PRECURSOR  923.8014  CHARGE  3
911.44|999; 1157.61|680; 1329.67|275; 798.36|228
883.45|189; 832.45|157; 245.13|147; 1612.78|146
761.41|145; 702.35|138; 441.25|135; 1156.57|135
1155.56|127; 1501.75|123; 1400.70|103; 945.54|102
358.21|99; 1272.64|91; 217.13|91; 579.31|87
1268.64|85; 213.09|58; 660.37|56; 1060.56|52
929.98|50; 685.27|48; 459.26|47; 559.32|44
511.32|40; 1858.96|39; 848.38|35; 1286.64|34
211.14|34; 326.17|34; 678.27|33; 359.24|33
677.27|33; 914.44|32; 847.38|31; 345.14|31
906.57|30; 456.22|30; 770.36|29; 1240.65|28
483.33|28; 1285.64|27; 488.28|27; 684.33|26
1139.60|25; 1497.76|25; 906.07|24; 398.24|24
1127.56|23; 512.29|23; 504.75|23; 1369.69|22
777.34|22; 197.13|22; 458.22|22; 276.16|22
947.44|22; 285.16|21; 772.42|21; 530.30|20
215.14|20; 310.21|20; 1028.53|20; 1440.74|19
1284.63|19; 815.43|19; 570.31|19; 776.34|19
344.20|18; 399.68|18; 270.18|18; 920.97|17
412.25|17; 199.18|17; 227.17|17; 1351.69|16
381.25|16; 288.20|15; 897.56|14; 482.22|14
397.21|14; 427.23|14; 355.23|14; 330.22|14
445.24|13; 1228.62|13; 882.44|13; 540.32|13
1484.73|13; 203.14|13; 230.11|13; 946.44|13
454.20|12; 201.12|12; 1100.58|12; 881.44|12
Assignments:
ion	m/z
int. LT-H2O	197.13
int. LI-CO	199.18
int. IP	211.14
int. DP	213.09
int. LT	215.14
int. PF-CO	217.13
int. LI	227.17
int. TAG	230.11
int. PF	245.13
y2	288.20
int. PDL	326.17
int. TAGD	345.14
int. IPF	358.21
y3	359.24
int. PDLA	397.21
b7++	399.68
b4	454.20
b8++	456.22
int. PFLT	459.26
y4	488.28
b9++	504.75
int. PFLTA	530.30
y5	559.32
y11-H2O++	570.31
y11++	579.31
y6	660.37
b6	685.27
y7	761.41
a7	770.36
b7	798.36
y8-NH3	815.43
y8	832.45
a8	883.45
b8	911.44
y18-H2O++	920.97
y18++	929.98
y9	945.54
y10	1060.56
a10	1127.56
y11-H2O	1139.60
b10	1155.56
b10 13C	1156.57
y11	1157.61
a11	1240.65
b11	1268.64
y12	1272.64
y13	1329.67
b12-H2O	1351.69
b12	1369.69
y14	1400.70
b13	1440.74
y15-NH3	1484.73
b14	1497.76
y15	1501.75
b15	1612.78
y18	1858.96
Peptide call: [-17.0265]-QRGEC[+57.0215]ALIPFLTAGDPDLATTAEALR
How sure: 0.99
Modified residues: cyclisation to pyroglutamate on the N-terminus and carbamidomethylation on C5
Error: +0.7 ppm
Bonds covered: 20 of 25
Protein match: Tryptophan synthase alpha chain (trpA, P77960)
Neutral mass: 2768.382 Da
Order not shown by the fragments: Q1-E4, C5-A6, L25-R26

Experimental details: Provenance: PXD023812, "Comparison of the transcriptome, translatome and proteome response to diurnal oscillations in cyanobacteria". Source species: Synechocystis sp. PCC 6803 substr. GT-I. Protease used: trypsin. The measurements used Q Exactive HF as the mass spectrometer and HCD for fragmentation.